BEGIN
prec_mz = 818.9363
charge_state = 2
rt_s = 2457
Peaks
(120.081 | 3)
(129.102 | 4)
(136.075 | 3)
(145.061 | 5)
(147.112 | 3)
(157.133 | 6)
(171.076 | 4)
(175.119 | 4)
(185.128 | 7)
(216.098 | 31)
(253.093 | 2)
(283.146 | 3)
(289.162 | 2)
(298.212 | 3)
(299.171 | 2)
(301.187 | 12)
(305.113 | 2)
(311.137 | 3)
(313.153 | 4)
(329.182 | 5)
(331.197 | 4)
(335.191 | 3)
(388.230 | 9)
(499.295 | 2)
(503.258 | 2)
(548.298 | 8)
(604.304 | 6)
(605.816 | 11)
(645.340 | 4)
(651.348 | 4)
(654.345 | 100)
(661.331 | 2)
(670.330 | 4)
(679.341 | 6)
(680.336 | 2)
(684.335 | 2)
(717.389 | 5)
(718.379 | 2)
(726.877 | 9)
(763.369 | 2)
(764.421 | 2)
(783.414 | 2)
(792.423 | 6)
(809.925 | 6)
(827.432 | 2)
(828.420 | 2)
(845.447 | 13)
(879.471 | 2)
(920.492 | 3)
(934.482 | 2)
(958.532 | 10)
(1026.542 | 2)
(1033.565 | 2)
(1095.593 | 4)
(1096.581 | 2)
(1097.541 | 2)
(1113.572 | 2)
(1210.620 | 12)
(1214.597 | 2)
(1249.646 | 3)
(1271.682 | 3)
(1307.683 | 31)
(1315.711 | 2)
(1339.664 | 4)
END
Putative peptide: ALLEDHLQITDVNR (prob. 0.99)
PTMs: none | Backbone bonds with an ion: 13 of 13 | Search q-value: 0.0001 | From protein: Aminopeptidase (PSYICH_LOCUS13105, A0A9P0D703) | Protein positions: 594-607 | Observed mass: 1635.858 Da
Peaks accounted for: y_1 = 175.119, y_2 = 289.162, y_3 = 388.230, y_4 = 503.258, y_5 = 604.304, y_6 = 717.389, y_7 = 845.447, y_8 = 958.532, y_9 = 1095.593, y_9^2 = 548.298, y_10 = 1210.620, y_10^2 = 605.816, y_11 = 1339.664, y_11^2 = 670.330, y_12^2 = 726.877, y_13^2 = 783.414, b_2 = 185.128, b_3 = 298.212, b_6 = 679.341, b_7 = 792.423, b_8 = 920.492, b_9 = 1033.565, b_11 = 1249.646, y_7-H2O = 827.432, y_7-NH3 = 828.420, b_6-H2O = 661.331, a_2 = 157.133, a_6 = 651.348, precursor-H2O^2 = 809.925
Further peaks fit a co-eluting peptide: SGAIPPSFTTTIQSTK (2+, m/z 818.44): b_2 = 145.061, y_1 = 147.112, b_3 = 216.098, b_4 = 329.182, y_3 = 335.191, y_9 = 1026.542, y_10 = 1113.572, y_12 = 1307.683

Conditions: The analysed material came from Psylliodes chrysocephalus. Whole bodies of four females pooled, urea/thiourea extraction, chloroform/methanol precipitation, trypsin digestion in RapiGest, C18 StageTip cleanup; nano-LC reversed phase on Q Exactive HF, data-dependent top-10 HCD, label-free quantification in MaxQuant. Experimental condition: material: whole body, adult females (pool of 4). Protease: trypsin. Note that fragmentation was by HCD.